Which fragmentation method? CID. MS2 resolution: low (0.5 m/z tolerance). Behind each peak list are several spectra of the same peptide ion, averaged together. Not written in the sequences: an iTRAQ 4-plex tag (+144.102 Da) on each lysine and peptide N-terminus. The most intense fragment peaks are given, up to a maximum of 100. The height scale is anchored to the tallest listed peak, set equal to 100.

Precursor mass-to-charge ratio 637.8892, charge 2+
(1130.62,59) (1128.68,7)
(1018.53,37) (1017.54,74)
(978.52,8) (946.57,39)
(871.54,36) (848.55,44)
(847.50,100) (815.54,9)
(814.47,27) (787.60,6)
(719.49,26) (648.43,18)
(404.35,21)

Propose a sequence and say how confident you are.
LAVEAWGLK, 99%

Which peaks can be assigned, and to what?
847.50,y6+
1017.54,y8+
848.55,y6+ isotope
946.57,y7+
1018.53,y8+ isotope
871.54,b7+
814.47,b6+
404.35,y2+
815.54,b6+ isotope

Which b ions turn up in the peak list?
b6 and b7.